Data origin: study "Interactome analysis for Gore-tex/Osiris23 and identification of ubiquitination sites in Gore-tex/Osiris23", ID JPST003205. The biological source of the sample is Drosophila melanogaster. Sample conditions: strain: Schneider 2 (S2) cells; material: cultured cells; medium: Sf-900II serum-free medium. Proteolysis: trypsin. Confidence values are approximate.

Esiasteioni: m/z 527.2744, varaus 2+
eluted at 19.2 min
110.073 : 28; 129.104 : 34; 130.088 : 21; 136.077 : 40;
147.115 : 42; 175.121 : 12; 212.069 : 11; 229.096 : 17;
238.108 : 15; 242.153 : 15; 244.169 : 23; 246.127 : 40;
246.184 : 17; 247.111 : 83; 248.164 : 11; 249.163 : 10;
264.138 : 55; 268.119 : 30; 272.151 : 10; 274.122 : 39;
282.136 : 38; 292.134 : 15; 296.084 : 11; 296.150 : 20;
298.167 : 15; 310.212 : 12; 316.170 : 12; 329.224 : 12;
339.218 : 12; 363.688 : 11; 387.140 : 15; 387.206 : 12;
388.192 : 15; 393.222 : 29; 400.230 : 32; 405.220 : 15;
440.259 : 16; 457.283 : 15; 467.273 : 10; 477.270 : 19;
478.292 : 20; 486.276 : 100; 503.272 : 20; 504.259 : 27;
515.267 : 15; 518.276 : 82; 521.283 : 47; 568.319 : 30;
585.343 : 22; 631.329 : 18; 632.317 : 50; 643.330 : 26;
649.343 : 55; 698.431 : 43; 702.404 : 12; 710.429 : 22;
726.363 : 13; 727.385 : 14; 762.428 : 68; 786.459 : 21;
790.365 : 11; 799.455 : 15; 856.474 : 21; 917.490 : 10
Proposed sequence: QYLQQM[Oxidation]VK
ID confidence: 99%
Alternatives: nothing close
Chemical formula: C46H76N12O14S
Monoisotopic mass: 1052.5325 Da
Precursor mass error: +1.7 ppm
Matched intensity: 50%
Backbone bonds with an ion: 6 of 7
Species: Drosophila melanogaster
Stretches of unproven order: Q1-Y2
Ion assignments:
147.115: y1
246.184: y2
393.222: y3
521.283: y4
649.343: y5
762.428: y6
292.134: b2
405.220: b3
129.104: y1-18
130.088: y1-17
329.224: y3-64
457.283: y4-64
503.272: y4-18
504.259: y4-17
585.343: y5-64
632.317: y5-17
698.431: y6-64
274.122: b2-18
387.206: b3-18
388.192: b3-17
515.267: b4-18
643.330: b5-18
790.365: b6-18
264.138: a2
518.276: precursor-18^2
136.077: immonium Y